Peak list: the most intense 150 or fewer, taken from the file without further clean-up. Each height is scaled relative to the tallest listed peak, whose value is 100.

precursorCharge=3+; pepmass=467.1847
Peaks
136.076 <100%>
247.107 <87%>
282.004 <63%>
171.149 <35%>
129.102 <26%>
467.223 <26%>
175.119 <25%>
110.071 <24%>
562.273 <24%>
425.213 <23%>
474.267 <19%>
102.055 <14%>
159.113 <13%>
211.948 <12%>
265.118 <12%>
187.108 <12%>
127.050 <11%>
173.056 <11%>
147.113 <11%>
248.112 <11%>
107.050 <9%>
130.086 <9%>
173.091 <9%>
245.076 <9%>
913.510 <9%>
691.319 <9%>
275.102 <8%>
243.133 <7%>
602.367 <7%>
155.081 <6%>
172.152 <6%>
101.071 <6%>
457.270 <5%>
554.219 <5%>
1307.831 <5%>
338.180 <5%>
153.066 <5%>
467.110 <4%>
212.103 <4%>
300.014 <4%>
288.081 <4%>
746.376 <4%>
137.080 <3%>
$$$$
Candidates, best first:
1) EYGDDEEHSYR: high
Modifications: none
Elemental formula: C58H78N16O25
Calculated mass: 1398.5324 Da
Mass error: -0.1 ppm
Share of listed intensity explained: 36%
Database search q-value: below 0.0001
Species: Bacillus subtilis
Matched peaks:
a1: 102.055
imm. H: 110.071
imm. Y: 136.076
imm. Y iso1: 137.080
y1: 175.119
a2: 265.118
b2-H2O: 275.102
internal-GDD: 288.081
y2: 338.180
y3: 425.213
y9(2+): 554.219
y4: 562.273
y5: 691.319

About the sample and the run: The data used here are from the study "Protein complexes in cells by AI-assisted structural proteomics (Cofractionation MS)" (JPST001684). The biological source of the sample is Bacillus subtilis subsp. subtilis str. 168. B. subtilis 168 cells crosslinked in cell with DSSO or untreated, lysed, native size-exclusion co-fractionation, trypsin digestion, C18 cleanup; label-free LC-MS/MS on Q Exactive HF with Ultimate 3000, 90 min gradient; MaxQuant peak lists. Recorded for this sample: strain: 168. The enzyme used for digestion was trypsin.